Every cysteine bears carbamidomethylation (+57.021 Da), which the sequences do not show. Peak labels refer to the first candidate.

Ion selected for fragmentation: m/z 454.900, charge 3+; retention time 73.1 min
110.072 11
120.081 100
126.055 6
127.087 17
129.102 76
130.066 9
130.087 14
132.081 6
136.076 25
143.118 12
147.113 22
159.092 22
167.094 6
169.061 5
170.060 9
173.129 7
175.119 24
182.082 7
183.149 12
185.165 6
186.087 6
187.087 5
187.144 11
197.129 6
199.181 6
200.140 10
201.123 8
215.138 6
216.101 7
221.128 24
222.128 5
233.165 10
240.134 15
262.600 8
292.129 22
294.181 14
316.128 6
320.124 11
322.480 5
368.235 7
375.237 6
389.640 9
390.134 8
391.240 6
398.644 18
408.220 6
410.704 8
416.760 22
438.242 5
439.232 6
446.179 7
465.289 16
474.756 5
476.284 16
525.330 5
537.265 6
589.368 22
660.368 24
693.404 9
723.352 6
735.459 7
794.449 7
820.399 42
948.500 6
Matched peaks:
| m/z | ion |
|---|---|
| 147.113 | y1 +K |
| 294.181 | y2 +F |
| 408.220 | y3 +N |
| 537.265 | y4 +E |
| 723.352 | y5 +W |
| 820.399 | y6 +P |
| 410.704 | y6^2 |
| 948.500 | y7 +K |
| 474.756 | y7^2 |
| 129.102 | y1-H2O |
| 130.087 | y1-NH3 |
| 120.081 | imm(F) |
| 159.092 | imm(W) |
ID: VWEKPWENFK, high, 99%
PTMs: none
Calculated mass: 1361.6768 Da
Matched intensity: 38%
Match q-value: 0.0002
Observed mass: 1361.678 Da

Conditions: The sample comes from Tenebrio molitor. Experimental condition: material: ovary; time: 1 days post-eclosion. The sample was digested using trypsin. Which instrument and fragmentation? Q Exactive HF and HCD.